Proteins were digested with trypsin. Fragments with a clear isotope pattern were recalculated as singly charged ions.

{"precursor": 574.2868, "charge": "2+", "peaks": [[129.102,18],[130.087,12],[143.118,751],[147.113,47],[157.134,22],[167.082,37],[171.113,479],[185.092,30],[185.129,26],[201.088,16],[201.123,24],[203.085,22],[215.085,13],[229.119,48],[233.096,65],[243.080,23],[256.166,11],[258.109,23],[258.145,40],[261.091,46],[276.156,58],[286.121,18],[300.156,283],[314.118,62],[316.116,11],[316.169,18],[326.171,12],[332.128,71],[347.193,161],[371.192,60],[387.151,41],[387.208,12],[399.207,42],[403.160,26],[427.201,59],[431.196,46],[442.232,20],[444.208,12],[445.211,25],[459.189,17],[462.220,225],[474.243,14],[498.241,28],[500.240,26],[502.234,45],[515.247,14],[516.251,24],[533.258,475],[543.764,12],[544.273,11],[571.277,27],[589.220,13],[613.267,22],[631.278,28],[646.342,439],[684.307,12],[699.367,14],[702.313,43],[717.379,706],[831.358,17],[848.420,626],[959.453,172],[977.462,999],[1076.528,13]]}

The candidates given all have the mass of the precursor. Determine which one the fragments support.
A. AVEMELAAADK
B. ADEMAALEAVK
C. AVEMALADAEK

Final answer: C, AVEMALADAEK. Number of matched b and y ions: 8 for A, 6 for B and 14 for C.

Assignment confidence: confident
Assignments: y(1)-H2O+ (129.10), y(1)-NH3+ (130.09), a(2)+ (143.12), y(1)+ (147.11), int(AL-CO) (157.13), b(2)+ (171.11), int(AL) (185.13), int(AE) (201.09), int(VE-CO) (201.12), int(MA) (203.09), int(VE) (229.12), int(EM-CO) (233.10), int(EM-H2O) (243.08), int(ALA) (256.17), int(ADA) (258.11), y(2)-H2O+ (258.15), int(EM) (261.09), y(2)+ (276.16), b(3)+ (300.16), int(EMA-H2O) (314.12), int(DAE) (316.12), int(MAL) (316.17), int(EMA) (332.13), y(3)+ (347.19), int(ALAD) (371.19), int(ADAE) (387.15), int(MALA) (387.21), b(4)+ (431.20), y(4)-H2O+ (444.21), int(EMAL) (445.21), y(4)+ (462.22), b(5)+ (502.23), y(5)-H2O+ (515.25), y(5)+ (533.26), y(6)+ (646.34), y(7)-H2O+ (699.37), y(7)+ (717.38), y(8)+ (848.42), y(9)-H2O+ (959.45), y(9)+ (977.46), y(10)+ (1076.53)